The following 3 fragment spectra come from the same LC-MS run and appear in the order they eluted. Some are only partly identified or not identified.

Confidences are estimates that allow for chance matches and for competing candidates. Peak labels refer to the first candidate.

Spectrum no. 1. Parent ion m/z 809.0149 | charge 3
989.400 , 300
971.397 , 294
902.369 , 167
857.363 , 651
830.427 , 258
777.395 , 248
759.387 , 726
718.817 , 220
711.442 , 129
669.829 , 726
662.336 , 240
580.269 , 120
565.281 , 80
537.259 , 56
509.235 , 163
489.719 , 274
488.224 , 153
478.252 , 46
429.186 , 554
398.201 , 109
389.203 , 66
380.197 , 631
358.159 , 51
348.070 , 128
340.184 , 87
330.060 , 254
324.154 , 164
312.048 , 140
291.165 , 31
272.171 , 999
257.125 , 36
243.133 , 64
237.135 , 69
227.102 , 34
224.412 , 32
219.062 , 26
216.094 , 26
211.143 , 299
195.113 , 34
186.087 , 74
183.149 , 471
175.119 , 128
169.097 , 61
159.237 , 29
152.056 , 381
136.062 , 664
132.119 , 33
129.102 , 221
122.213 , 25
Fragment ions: -
Hits: no reliable match

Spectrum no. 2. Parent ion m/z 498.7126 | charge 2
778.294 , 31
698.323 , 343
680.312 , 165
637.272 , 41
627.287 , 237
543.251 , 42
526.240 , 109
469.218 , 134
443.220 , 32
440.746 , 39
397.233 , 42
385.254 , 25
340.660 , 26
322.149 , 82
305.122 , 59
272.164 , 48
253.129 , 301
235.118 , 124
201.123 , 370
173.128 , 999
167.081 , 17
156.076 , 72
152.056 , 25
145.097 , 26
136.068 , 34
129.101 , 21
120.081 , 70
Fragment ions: -
Hits: unassigned

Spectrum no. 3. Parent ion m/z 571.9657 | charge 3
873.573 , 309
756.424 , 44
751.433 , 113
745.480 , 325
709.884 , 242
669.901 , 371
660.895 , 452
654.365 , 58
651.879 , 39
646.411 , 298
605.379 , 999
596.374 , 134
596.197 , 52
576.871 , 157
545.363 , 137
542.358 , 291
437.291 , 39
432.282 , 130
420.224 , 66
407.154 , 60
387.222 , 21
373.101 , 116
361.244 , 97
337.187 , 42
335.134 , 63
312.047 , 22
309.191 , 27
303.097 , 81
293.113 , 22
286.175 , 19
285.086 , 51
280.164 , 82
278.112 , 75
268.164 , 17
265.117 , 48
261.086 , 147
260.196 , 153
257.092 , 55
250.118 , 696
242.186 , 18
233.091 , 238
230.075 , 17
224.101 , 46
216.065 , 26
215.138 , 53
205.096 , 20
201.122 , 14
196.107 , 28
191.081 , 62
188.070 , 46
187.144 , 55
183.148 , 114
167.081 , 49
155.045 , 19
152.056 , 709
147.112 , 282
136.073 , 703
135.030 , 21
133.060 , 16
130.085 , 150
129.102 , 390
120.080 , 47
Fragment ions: -
Hits: not identified

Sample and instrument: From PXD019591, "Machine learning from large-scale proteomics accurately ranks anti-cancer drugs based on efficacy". Taxon: Homo sapiens. Recorded for this sample: material: cancer cell line. Proteins were cut into peptides with trypsin. Measured on Q Exactive Plus.